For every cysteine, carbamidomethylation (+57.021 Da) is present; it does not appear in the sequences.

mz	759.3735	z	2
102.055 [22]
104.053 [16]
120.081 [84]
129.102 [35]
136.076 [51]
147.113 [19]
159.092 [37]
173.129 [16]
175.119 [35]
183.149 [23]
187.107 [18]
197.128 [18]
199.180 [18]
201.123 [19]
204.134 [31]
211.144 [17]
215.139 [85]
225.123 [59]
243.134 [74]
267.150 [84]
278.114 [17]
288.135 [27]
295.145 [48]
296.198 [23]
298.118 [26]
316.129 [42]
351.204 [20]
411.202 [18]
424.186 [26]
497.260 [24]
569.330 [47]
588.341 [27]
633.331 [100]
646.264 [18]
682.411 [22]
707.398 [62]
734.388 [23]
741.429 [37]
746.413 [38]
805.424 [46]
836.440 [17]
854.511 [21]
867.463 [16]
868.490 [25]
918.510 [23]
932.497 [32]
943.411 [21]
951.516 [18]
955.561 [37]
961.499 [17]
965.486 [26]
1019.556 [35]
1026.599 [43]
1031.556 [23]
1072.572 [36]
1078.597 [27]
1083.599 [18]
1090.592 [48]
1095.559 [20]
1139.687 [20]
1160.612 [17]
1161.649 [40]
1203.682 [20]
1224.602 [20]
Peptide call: EIYNMMLAYIEK
ID confidence: 90%
Mods: none
Explained intensity: 19%
From protein: phosphoenolpyruvate--protein phosphotransferase (VC_0672, Q9KU52)
Species: Vibrio cholerae
Residues the ladder does not order: E1-I2, Y3-M5, M6-E11
Marked peaks:
102.055 [22] a1
104.053 [16] imm. M
120.081 [84] ?
129.102 [35] y1-H2O
136.076 [51] imm. Y
147.113 [19] y1
159.092 [37] ?
173.129 [16] ?
175.119 [35] ?
183.149 [23] ?
187.107 [18] ?
197.128 [18] ?
199.180 [18] ?
201.123 [19] ?
204.134 [31] ?
211.144 [17] ?
215.139 [85] a2
225.123 [59] b2-H2O
243.134 [74] b2
267.150 [84] ?
278.114 [17] ?
288.135 [27] ?
295.145 [48] ?
296.198 [23] ?
298.118 [26] ?
316.129 [42] ?
351.204 [20] ?
411.202 [18] ?
424.186 [26] ?
497.260 [24] ?
569.330 [47] ?
588.341 [27] ?
633.331 [100] ?
646.264 [18] ?
682.411 [22] ?
707.398 [62] ?
734.388 [23] ?
741.429 [37] ?
746.413 [38] ?
805.424 [46] ?
836.440 [17] ?
854.511 [21] ?
867.463 [16] y7
868.490 [25] ?
918.510 [23] ?
932.497 [32] ?
943.411 [21] ?
951.516 [18] ?
955.561 [37] ?
961.499 [17] ?
965.486 [26] ?
1019.556 [35] ?
1026.599 [43] ?
1031.556 [23] ?
1072.572 [36] ?
1078.597 [27] ?
1083.599 [18] ?
1090.592 [48] ?
1095.559 [20] ?
1139.687 [20] ?
1160.612 [17] ?
1161.649 [40] ?
1203.682 [20] ?
1224.602 [20] b10-H2O
Likely co-fragmented peptide: LKELELIDEIIEEPLGGAHR, charge 3, m/z 758.75; its peaks: y1 at 175.119, y5 at 497.260, y7 at 707.398, y8 at 836.440, y9 at 965.486, b9 at 1083.599

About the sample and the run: Sample: Vibrio cholerae O1 biovar El Tor str. N16961. Experimental condition: strain: N16961; material: membrane fraction; fraction: gel band 10. Protease used: trypsin. Measured on Orbitrap Fusion Lumos.